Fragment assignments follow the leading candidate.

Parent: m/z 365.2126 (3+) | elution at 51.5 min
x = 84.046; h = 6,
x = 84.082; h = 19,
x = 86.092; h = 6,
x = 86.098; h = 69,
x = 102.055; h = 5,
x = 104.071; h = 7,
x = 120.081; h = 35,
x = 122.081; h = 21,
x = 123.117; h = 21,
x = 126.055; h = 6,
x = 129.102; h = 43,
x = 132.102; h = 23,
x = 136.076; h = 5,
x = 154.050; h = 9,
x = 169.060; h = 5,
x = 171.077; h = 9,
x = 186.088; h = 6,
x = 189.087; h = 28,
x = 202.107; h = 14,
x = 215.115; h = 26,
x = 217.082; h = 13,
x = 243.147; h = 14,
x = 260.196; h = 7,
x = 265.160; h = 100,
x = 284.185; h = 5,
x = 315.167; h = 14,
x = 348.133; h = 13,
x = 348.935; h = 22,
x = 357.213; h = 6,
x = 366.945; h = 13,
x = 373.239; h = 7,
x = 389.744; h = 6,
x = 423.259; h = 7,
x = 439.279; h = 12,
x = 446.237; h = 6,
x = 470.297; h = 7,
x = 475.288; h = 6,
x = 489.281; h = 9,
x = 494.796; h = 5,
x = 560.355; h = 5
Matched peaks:
| m/z | ion |
|---|---|
| 86.098 | immonium L/I |
| 189.087 | a2 |
| 132.102 | y1 |
| 217.082 | b2 |
| 439.279 | y7²⁺ |
| 423.259 | y3 |
| 260.196 | y2 |
| 389.744 | y6²⁺ |
| 494.796 | y8-H2O²⁺ |
| 102.055 | immonium E |
| 136.076 | immonium Y |
Ranking:
1) SEVNKLYKL: 99%
Precursor mass error: -1.8 ppm; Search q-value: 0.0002; Precursor neutral mass: 1092.616 Da

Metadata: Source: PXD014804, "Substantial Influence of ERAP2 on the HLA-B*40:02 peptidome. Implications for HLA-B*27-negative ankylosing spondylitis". Material from Homo sapiens was analysed. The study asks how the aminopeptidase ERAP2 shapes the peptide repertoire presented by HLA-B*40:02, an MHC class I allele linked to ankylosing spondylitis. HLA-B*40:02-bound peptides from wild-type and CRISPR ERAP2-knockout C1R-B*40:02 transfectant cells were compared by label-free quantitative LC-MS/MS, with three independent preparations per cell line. Recorded for this sample: strain: HMy2.C1R transfected with HLA-B*40:02; material: B lymphoblastoid cells; extract: HLA class I-bound peptides (W6/32 immunoaffinity, acid elution). Take into account that no protease digestion was applied to these peptides. Instrument: Q Exactive, HCD.